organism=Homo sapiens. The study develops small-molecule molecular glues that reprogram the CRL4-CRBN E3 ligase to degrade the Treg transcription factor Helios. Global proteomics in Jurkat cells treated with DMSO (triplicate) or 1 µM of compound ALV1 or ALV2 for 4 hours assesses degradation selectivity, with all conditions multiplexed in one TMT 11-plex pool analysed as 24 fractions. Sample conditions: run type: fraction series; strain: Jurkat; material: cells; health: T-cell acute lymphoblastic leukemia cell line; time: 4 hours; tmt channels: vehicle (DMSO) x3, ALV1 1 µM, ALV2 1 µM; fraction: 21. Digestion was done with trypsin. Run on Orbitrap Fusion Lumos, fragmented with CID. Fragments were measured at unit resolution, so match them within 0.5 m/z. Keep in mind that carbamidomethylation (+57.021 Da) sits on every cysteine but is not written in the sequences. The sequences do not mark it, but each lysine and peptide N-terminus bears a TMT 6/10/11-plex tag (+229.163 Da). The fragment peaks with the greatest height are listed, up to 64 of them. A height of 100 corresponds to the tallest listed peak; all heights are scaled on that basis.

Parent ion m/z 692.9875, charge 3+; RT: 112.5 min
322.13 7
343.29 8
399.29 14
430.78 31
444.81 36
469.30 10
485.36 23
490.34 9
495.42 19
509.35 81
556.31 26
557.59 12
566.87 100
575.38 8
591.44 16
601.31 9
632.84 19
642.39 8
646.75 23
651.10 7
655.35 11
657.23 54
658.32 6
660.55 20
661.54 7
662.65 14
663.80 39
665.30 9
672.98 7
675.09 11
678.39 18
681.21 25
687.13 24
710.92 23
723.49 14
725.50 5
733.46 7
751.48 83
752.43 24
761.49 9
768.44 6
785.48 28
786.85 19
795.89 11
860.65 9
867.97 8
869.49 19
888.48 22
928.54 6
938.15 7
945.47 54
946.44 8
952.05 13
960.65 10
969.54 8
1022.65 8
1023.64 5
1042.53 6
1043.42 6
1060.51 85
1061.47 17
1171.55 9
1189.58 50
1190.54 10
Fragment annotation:
ion	m/z
y2 +FR	322.13
y3 +F	469.30
y4 +S	556.31
y5 +T	657.23
y6 +Q	785.48
y7 +C	945.47
y8 +D	1060.51
y9 +E	1189.58
y10^2+ +H	663.80
y13^2+ +FTC	867.97
b1 +L	343.29
b2 +F	490.34
b3 +T	591.44
b4 +C	751.48
b5 +H	888.48
b5^2+	444.81
b6^2+ +E	509.35
b7^2+ +D	566.87
b8^2+ +C	646.75
b9^2+ +Q	710.92
b10^2+ +T	761.49
b13^2+ +SFF	952.05
y6-NH3	768.44
y7-NH3	928.54
y8-H2O	1042.53
y8-NH3	1043.42
y9-H2O	1171.55
b4-H2O	733.46
b11-H2O^2+	795.89
b12-H2O^2+	869.49
a4	723.49
parent-H2O^3+	687.13
y5 isotope	658.32
b4 isotope	752.43
y7 isotope	946.44
y8 isotope	1061.47
y9 isotope	1190.54
Candidate: LFTCHEDCQTSFFR, probability 99%
Chemical formula: C88[13C]4H134N23[15N]O27S2; Backbone bonds with an ion: 13 of 13; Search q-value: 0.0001; Species: Homo sapiens; Observed mass: 2075.941 Da